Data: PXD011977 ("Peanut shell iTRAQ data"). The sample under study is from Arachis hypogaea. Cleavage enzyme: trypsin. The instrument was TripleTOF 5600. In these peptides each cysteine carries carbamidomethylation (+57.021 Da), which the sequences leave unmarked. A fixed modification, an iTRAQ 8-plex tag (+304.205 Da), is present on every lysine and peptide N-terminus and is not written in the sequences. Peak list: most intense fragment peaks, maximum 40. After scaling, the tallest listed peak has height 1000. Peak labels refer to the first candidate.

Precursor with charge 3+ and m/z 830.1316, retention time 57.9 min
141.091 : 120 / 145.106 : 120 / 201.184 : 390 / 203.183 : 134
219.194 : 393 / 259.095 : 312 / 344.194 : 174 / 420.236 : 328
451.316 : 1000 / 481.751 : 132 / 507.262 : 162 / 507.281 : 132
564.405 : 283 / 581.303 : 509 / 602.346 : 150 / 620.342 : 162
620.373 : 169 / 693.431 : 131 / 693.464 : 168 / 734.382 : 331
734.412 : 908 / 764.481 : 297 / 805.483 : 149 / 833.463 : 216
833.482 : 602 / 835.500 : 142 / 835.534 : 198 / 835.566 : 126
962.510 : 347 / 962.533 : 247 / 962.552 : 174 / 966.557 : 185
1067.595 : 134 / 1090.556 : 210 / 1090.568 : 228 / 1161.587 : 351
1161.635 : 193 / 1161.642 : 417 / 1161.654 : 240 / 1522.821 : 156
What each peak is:
451.316  y1 +K
564.405  y2 +I
764.481  y4 +AE
835.534  y5 +A
966.557  y6 +M
1067.595  y7 +T
420.236  b1 +D
507.262  b2 +S
734.412  b4 +IN
833.463  b5 +V
962.510  b6 +E
1090.568  b7 +Q
1161.587  b8 +A
1522.821  b11 +FLT
602.346  b3-H2O
Possible peptides:
* DSINVEQAFLTMAAEIK (very strong)
Mods: only the fixed ones | Formula: C96[13C]14H182N26[15N]2O34S | Calculated monoisotopic mass: 2487.3504 Da | Precursor mass error: +9.0 ppm | Explained intensity: 46% | Neutral mass: 2487.373 Da